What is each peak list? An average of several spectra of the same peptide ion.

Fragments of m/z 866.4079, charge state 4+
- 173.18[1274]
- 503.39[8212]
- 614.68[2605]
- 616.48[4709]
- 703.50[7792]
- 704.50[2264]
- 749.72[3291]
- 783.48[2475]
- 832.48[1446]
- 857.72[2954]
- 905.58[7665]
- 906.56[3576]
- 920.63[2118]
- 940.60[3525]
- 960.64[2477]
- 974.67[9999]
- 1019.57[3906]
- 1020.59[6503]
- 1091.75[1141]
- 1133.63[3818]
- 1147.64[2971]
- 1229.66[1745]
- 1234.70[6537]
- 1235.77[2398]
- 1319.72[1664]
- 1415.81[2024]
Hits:
#1 HRPSSAFN(+0.98)APYWTTN(+0.98)SGAPVWNNDSSLTVGAR - probable, 85%
PTMs: deamidation on N8 and deamidation on N15 | Explained intensity: 60% | Bonds covered: 11 of 31 | Source protein: Catalase isozyme 2 (CAT2, P12365) | Residues: 6-37 | Taxon: Zea mays
Assigned peaks: y5 (503.39) | y6 (616.48) | y7 (703.50) | y7 13C (704.50) | b7 (783.48) | y9 (905.58) | y9 13C (906.56) | b18^2 (974.67) | y10 (1019.57) | y11 (1133.63) | b11 (1229.66) | y12 (1319.72) | b12 (1415.81)

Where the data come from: Taxon: Zea mays. The data were collected using HCD fragmentation. Fragment masses are of low resolution, good to about 0.5 m/z.